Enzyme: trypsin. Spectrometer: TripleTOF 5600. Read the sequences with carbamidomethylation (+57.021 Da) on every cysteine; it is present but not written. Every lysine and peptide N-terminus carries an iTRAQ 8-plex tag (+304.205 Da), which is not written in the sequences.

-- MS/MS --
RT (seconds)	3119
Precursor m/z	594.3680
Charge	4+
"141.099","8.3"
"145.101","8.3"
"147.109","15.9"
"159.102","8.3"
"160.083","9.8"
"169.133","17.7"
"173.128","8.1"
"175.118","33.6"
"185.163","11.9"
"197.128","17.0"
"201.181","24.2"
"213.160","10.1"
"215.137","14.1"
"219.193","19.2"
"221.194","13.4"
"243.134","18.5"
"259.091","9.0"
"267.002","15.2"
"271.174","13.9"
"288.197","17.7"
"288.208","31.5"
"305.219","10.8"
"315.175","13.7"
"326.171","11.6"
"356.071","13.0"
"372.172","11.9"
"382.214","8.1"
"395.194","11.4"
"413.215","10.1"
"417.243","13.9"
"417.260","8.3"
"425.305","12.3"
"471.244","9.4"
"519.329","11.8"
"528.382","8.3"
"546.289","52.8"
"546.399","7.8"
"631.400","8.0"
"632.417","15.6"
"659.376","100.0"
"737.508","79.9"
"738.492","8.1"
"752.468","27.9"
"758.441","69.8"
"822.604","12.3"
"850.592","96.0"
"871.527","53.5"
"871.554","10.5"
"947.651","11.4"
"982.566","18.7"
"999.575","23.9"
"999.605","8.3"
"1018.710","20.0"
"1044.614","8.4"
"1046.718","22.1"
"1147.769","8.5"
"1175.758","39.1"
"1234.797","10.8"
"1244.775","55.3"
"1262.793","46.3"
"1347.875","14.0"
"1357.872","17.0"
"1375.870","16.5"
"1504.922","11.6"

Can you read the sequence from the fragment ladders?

The precursor has m/z 594.3680 and charge 4+, which gives a neutral mass of 2373.443 Da.

The y series is read from the C-terminus and starts from water plus a proton (19.018):
y1 175.118: +156.100 = R
y2 288.208: +113.090 = L/I
y3 417.243: +129.035 = E
y4 546.289: +129.046 = E
y5 659.376: +113.087 = L/I
y6 758.441: +99.065 = V
y7 871.527: +113.086 = L/I
y8 999.575: +128.048 = Q
Whole peptide (MH+) minus the last y ion: 1374.88 = an unread stretch

From the N-terminus, the b series, with one proton (1.007) as its origin:
b1 737.508: +736.501 = K(+304.21) with the terminal +304.21
b2 850.592: +113.084 = L/I
b3 947.651: +97.059 = P
b4 1046.718: +99.067 = V
b5 1175.758: +129.040 = E
b6 1262.793: +87.035 = S
b7 1375.870: +113.077 = L/I

The match is the peptide KLPVESIQIVLEELR. Its calculated mass is 2373.446 Da. The steps do not tell L from I, so the letters chosen there are not shown by the ladders.

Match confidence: near certain
Annotation: y1+ at 175.118; y2+ at 288.208; y3+ at 417.243; y4+ at 546.289; y5+ at 659.376; y6+ at 758.441; y7+ at 871.527; y8+ at 999.575; b1+ at 737.508; b2+ at 850.592; b3+ at 947.651; b4+ at 1046.718; b5+ at 1175.758; b6+ at 1262.793; b7+ at 1375.870; b8++ at 752.468; y2-NH3+ at 271.174; y8-NH3+ at 982.566; b6-H2O+ at 1244.775; b7-H2O+ at 1357.872; a2+ at 822.604; a5+ at 1147.769; a6+ at 1234.797; a7+ at 1347.875; internal PV-CO at 169.133; internal IV-CO at 185.163; internal PV at 197.128; internal IV at 213.160; internal LE-CO at 215.137; internal LE at 243.134; internal EE at 259.091; internal PVE at 326.171; internal VLEE at 471.244